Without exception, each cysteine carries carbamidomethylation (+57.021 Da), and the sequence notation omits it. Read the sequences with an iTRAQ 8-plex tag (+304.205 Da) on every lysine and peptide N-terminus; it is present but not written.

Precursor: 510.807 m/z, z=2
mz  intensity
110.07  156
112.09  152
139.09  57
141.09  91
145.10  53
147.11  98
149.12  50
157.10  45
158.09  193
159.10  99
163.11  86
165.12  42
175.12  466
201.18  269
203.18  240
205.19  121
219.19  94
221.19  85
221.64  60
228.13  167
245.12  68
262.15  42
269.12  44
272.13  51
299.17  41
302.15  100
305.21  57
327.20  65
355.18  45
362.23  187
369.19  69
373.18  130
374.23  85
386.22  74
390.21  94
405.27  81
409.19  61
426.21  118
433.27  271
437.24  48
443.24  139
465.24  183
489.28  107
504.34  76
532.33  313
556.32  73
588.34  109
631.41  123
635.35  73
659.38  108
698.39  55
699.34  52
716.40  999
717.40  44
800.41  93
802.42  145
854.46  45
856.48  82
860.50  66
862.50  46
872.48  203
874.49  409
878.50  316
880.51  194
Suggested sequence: GAVVAGSR (prob. 0.99)
Molecular formula: C36[13C]7H77N14[15N]O13
Monoisotopic mass: 1019.6030 Da
Matched intensity: 35%
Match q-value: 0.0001
Measured neutral mass: 1019.599 Da
Fragment assignments:
112.09: immonium R-NH3
158.09: y1-NH3
175.12: y1
228.13: internal VAG
245.12: y2-NH3
262.15: y2
302.15: y3-NH3
305.21: intact tag
327.20: internal VVAG
362.23: b1
373.18: y4-NH3
390.21: y4
405.27: a2
433.27: b2
489.28: y5
504.34: a3
532.33: b3
588.34: y6
631.41: b4
659.38: y7

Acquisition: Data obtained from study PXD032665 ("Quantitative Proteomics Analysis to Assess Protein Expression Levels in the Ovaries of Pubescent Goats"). Sample: Capra hircus. The sample: strain: Anhui white goat; material: ovary; itraq mix: prepubertal and pubertal ovaries. Proteins were cut into peptides with trypsin. MS instrument: Q Exactive HF.